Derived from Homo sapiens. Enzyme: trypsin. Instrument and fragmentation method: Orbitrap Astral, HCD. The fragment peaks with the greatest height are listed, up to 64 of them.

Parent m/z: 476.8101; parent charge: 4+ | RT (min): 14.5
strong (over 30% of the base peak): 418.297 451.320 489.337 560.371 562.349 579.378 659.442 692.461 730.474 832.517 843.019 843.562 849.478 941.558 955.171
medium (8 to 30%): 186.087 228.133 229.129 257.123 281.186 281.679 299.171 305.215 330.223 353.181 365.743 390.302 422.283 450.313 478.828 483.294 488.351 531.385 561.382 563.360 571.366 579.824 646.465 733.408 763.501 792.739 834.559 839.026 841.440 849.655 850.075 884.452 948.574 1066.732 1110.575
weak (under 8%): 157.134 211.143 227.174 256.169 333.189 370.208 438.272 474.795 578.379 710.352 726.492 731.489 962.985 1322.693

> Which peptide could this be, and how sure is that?
[TMTpro]-LAAVALINAAIQK[TMTpro] (0.99)

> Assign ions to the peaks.
730.474  b5
560.371  b3
451.320  y1
579.378  y2
489.337  b2
659.442  b4
562.349  y2-17
418.297  b1
843.562  b6
692.461  y3
281.679  y2-17^2
257.123  int NAA
186.087  int NA
299.171  int INA
763.501  y4
305.215  tag ion
228.133  int IN
948.574  y6
390.302  a1
227.174  int LI
474.795  y6^2
370.208  int INAA